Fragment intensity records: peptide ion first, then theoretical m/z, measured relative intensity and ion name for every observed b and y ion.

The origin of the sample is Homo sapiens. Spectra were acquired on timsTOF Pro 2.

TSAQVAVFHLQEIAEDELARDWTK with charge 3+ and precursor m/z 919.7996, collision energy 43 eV
(388.1827 707) "b4"
(434.2398 957) "y3"
(487.2511 479) "b5"
(549.2667 886) "y4"
(567.2829 743) "y9(2+)"
(656.3383 878) "b12(2+)"
(657.3566 529) "b7"
(788.3861 836) "y13(2+)"
(852.4154 878) "y14(2+)"
(889.4890 814) "y7"
(908.9574 843) "y15(2+)"
(1018.5316 486) "y8"
(1051.0211 729) "y17(2+)"
(1100.5553 1000) "y18(2+)"
(1133.5586 557) "y9"
(1136.0739 886) "y19(2+)"
(1185.6080 864) "y20(2+)"
(1285.1559 993) "y22(2+)"
(1306.1429 650) "b23(2+)"
(1311.6692 393) "b12"
(1328.6719 971) "y23(2+)"
(1333.6383 450) "y11"
(1424.7533 157) "b13"

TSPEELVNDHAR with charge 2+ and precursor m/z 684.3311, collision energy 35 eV
(246.1561 769) "y2"
(383.2150 511) "y3"
(498.2419 1000) "y4"
(544.2249 566) "b5"
(612.2849 489) "y5"
(711.3533 396) "y6"
(824.4373 456) "y7"
(953.4799 692) "y8"
(1179.5753 352) "y10"

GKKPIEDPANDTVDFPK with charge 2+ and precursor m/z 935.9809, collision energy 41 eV
(391.2340 1000) "y3"
(506.2609 401) "y4"
(653.3981 449) "b6"
(768.4250 371) "b7"
(935.4469 569) "y8"
(936.5149 156) "b9"
(1347.6063 293) "y12"
(1557.7432 311) "y14"

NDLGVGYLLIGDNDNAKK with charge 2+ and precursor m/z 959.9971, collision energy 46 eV
(343.1612 841) "b3"
(400.1827 1000) "b4"
(499.2511 800) "b5"
(689.3577 287) "y6"
(719.3359 467) "b7"
(832.4199 682) "b8"
(861.4061 610) "y8"
(1058.5880 584) "b10"
(1087.5742 51) "y10"
(1200.6583 523) "y11"
(1363.7216 400) "y12"
(1420.7430 431) "y13"
(1576.8330 267) "y15"

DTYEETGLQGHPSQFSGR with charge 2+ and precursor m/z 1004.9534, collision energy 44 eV
(778.3842 535) "y7"
(909.3836 1000) "b8"
(915.4431 349) "y8"
(972.4646 512) "y9"
(1094.4636 504) "b10"
(1231.5226 582) "b11"

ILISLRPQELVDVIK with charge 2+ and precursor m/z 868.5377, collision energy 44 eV
(260.1969 699) "y2"
(359.2653 524) "y3"
(474.2922 650) "y4"
(573.3607 881) "y5"
(696.4767 853) "b6"
(943.5459 357) "y8"
(1040.5986 1000) "y9"
(1050.6306 615) "b9"
(1163.7147 594) "b10"
(1262.7831 552) "b11"
(1377.8101 909) "b12"
(1396.8158 420) "y12"

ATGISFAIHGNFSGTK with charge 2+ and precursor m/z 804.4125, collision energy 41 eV
(248.1605 525) "y2"
(343.1976 565) "b4"
(392.2140 450) "y4"
(430.2296 440) "b5"
(539.2824 1000) "y5"
(577.2980 635) "b6"
(648.3351 600) "b7"
(653.3253 665) "y6"
(710.3468 570) "y7"
(761.4192 525) "b8"
(847.4057 745) "y8"
(898.4781 310) "b9"
(960.4897 380) "y9"
(1031.5269 280) "y10"
(1178.5953 135) "y11"
(1265.6273 295) "y12"
(1303.6429 220) "b13"
(1435.7328 215) "y14"
(1461.7122 315) "b15"

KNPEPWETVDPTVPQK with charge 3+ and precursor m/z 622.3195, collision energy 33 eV
(372.2242 388) "y3"
(469.2405 763) "b4"
(566.2933 547) "b5"
(572.3402 684) "y5"
(752.3726 417) "b6"
(784.4199 640) "y7"
(881.4152 1000) "b7"
(883.4883 525) "y8"
(984.5360 597) "y9"
(1196.5582 604) "b10"

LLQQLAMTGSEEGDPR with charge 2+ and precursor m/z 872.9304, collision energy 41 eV
(272.1717 653) "y2"
(355.2340 577) "b3"
(444.2201 740) "y4"
(483.2926 623) "b4"
(573.2627 658) "y5"
(596.3766 515) "b5"
(667.4138 393) "b6"
(789.3373 449) "y7"
(798.4542 398) "b7"
(846.3588 1000) "y8"
(899.5019 475) "b8"
(947.4065 531) "y9"
(956.5234 362) "b9"
(1043.5554 531) "b10"
(1078.4470 694) "y10"
(1149.4841 679) "y11"
(1262.5681 322) "y12"
(1301.6406 403) "b12"
(1390.6267 255) "y13"
(1473.6890 388) "b14"

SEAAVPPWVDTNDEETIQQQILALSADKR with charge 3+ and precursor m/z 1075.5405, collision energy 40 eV
(359.1561 792) "b4"
(458.2245 694) "b5"
(685.8912 825) "y12(2+)"
(838.4094 476) "b8"
(873.5153 622) "y8"
(937.4778 311) "b9"
(1052.5048 204) "b10"
(1194.1061 612) "y21(2+)"
(1287.1458 665) "y22(2+)"
(1335.6721 461) "y23(2+)"
(1384.1985 1000) "y24(2+)"
(1511.6649 689) "b14"

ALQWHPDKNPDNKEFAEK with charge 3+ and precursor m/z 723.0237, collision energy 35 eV
(313.1870 597) "b3"
(494.2609 658) "y4"
(539.2642 816) "y9(2+)"
(596.2856 735) "y10(2+)"
(623.3035 623) "y5"
(636.3253 658) "b5"
(651.8149 1000) "b11(2+)"
(751.3985 617) "y6"
(766.3730 495) "y13(2+)"
(834.9025 740) "y14(2+)"
(976.4999 531) "b8"
(991.9714 653) "y16(2+)"
(1010.9792 428) "b17(2+)"
(1077.5211 729) "y9"
(1090.5428 194) "b9"

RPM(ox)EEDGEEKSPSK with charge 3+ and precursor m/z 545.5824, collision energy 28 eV
(338.1872 517) "y6(2+)"
(418.2296 383) "y4"
(431.2193 1000) "y8(2+)"
(774.3087 611) "b6"
(831.3301 244) "b7"
(960.3727 633) "b8"